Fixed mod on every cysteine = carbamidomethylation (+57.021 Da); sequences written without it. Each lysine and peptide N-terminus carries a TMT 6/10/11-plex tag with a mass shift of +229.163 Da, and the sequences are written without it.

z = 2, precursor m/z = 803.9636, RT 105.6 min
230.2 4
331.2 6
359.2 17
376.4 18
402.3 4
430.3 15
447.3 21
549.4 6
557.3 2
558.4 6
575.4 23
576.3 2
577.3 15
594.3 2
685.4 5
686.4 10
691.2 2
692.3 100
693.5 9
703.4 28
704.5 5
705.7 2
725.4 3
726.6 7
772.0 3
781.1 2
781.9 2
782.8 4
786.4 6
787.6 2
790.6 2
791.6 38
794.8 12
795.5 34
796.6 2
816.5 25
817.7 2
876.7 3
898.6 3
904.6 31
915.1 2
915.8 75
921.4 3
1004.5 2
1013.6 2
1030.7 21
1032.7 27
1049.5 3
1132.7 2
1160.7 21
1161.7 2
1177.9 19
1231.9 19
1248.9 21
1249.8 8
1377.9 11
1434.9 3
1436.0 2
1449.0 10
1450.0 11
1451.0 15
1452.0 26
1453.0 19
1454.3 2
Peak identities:
376.4: y1
447.3: y2
575.4: y3
703.4: y4
816.5: y5
915.8: y6
1030.7: y7
1177.9: y8
1248.9: y9
359.2: b1
430.3: b2
577.3: b3
692.3: b4
791.6: b5
904.6: b6
1032.7: b7
1160.7: b8
1231.9: b9
557.3: y3-18
558.4: y3-17
685.4: y4-18
686.4: y4-17
898.6: y6-17
331.2: a1
402.3: a2
549.4: a3
876.7: a6
1132.7: a8
794.8: precursor-18(2+)
576.3: y3 isotope
693.5: b4 isotope
704.5: y4 isotope
817.7: y5 isotope
1161.7: b8 isotope
1249.8: y9 isotope
Best candidate: EAFDVLQQAK (99%)
Calculated mass: 1605.9132 Da
Intensity explained: 77%
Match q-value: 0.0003
Species: Paratrimastix pyriformis
Neutral mass: 1605.913 Da
Stretches of unproven order: none

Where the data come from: The sample was prepared from Paratrimastix pyriformis. Sample details: material: cells; tmt channels: differential centrifugation subcellular fractions (LOPIT). Proteolysis was carried out with trypsin. How were the spectra acquired? On Orbitrap Fusion, using CID. MS2 resolution: low (0.5 m/z tolerance).